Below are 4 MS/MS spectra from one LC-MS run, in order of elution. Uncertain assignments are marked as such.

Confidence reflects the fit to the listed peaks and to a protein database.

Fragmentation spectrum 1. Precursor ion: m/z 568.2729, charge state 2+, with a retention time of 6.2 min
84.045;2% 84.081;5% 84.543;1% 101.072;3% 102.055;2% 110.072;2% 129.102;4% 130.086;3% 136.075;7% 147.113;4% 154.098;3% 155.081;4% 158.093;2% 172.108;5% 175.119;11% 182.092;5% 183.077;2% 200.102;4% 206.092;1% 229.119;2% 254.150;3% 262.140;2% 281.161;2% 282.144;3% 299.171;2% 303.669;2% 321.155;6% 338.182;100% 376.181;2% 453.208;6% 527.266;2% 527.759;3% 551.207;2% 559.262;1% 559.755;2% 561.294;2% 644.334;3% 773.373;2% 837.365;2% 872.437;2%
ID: QAVEM(ox)K(cam)NDK 0.75 or something else 0.25
Precursor neutral mass: 1134.531 Da
Annotated peaks:
182.092,b2-H2O
172.108,a2
84.081,imm(K-NH3)
200.102,b2
147.113,y1
129.102,y1-H2O
644.334,y5-CH4SO
282.144,b3-NH3
130.086,y1-NH3
101.072,a1
773.373,y6-CH4SO
84.045,imm(E-H2O)
262.140,y2
561.294,y4
376.181,y3
281.161,b3-H2O
299.171,b3
559.755,parent-NH3^2
102.055,imm(E)
183.077,b2-NH3
559.262,parent-H2O^2

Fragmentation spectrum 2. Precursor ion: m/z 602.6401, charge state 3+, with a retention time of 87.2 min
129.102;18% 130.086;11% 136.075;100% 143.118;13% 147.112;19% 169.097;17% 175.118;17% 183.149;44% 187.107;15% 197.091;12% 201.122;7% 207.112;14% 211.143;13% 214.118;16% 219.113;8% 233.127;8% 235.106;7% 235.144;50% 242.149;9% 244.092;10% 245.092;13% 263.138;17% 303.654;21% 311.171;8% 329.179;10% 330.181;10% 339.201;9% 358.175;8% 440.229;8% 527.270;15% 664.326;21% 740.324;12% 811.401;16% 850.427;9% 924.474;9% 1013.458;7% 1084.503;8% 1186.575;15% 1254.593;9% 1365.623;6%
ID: VNPIQGLASK(cm)WDYEK 0.75 or something else 0.25
Precursor neutral mass: 1804.898 Da
Annotated peaks:
136.075,imm(Y)
147.112,y1
129.102,y1-H2O
214.118,b2
197.091,b2-NH3
740.324,y5
130.086,y1-NH3
329.179,int. GLAS
242.149,int. GLA
339.201,int. PIQ
1254.593,y10
1084.503,y8
311.171,b3
1013.458,y7
1365.623,y11-NH3

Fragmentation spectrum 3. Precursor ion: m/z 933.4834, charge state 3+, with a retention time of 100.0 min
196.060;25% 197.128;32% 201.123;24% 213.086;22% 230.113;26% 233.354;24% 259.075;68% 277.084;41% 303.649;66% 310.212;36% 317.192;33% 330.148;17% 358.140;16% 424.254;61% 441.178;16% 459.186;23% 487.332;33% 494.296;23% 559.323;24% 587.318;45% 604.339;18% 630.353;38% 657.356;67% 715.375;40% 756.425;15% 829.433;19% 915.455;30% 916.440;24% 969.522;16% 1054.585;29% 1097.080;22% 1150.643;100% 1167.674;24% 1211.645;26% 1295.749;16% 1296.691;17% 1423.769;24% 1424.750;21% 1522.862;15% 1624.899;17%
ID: EM(ox)VTQAQQEITVQQLMAHLDAIRK isolated at M+1 0.90
Mods: oxidation on M2; Precursor neutral mass: 2797.428 Da (M+1 peak)
Annotated peaks:
1150.643,y10-NH3
259.075,b2-H2O
277.084,b2
487.332,y4
1054.585,y9
1211.645,y21^2
1423.769,y12
1167.674,y10
459.186,b4-H2O
213.086,b2-CH4SO
1097.080,y19^2
1295.749,y11
358.140,b3-H2O
1522.862,y13

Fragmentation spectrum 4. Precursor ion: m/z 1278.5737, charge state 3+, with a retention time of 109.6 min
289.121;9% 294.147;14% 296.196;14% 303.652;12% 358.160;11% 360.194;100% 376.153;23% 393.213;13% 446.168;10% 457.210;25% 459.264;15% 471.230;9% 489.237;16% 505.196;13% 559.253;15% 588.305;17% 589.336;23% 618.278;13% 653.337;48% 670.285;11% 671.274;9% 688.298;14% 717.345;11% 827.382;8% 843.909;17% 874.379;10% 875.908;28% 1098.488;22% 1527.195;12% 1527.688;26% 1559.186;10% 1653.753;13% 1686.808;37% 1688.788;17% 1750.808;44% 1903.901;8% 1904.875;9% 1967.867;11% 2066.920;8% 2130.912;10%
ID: VLM(diox)VEEPSMNLEWLYGC(cam)PPPYHTFEEPVYM(ox)K 0.15 or VLMVEEPSM(diox)NLEWLYGC(cam)PPPYHTFEEPVYM(ox)K 0.10 or VLMVEEPSMNLEW(diox)LYGC(cam)PPPYHTFEEPVYM(ox)K 0.10 or something else 0.65
These differ only in where the modification sits.
Precursor neutral mass: 3832.699 Da
Annotated peaks (first sequence):
653.337,y5
1750.808,y14
1686.808,y14-CH4SO
875.908,y14^2
457.210,y3
589.336,y5-CH4SO
843.909,y14-CH4SO^2
489.237,int. EPVY
294.147,y2
393.213,y3-CH4SO
1653.753,y13
358.160,int. VEE
1967.867,y16
2130.912,y17
2066.920,y17-CH4SO
827.382,y13^2

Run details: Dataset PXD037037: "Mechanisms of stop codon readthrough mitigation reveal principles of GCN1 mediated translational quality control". The study's record names Caenorhabditis elegans and Homo sapiens. Peptides were generated by digestion with trypsin. Which instrument and fragmentation? Q Exactive HF and HCD.